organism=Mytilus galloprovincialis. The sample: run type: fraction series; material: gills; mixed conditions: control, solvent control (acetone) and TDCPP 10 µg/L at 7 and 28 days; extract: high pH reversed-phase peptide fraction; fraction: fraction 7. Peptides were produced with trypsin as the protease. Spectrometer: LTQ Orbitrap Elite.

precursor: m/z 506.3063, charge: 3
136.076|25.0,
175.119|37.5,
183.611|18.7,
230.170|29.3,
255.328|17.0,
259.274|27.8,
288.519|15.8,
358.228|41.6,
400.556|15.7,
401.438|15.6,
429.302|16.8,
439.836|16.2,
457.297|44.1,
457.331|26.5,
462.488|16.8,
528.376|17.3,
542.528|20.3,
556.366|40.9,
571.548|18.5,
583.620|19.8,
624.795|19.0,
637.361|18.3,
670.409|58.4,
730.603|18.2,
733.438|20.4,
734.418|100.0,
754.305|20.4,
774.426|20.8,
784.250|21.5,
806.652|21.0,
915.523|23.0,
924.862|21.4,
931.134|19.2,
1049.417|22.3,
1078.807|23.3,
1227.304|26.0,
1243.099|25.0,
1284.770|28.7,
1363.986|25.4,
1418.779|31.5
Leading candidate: [TMT6plex]-QVVNIPSYIVR
How sure: firm, 99%
Modifications: a TMT 6/10/11-plex tag on the N-terminus; Monoisotopic mass: 1515.8976 Da; Error: -0.4 ppm; Intensity explained: 41%; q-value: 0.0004; Protein match: Small ribosomal subunit protein uS4 (MGAL_10B044863, A0A8B6H5I1); Protein's organism: Mytilus galloprovincialis; Measured neutral mass: 1515.897 Da; Order taken from the database: S7-V10
Assigned peaks:
- 136.076: immonium Y
- 175.119: y1
- 230.170: intact tag
- 358.228: b1
- 429.302: a2
- 457.297: b2
- 528.376: a3
- 556.366: b3
- 637.361: y5
- 670.409: b4
- 734.418: y6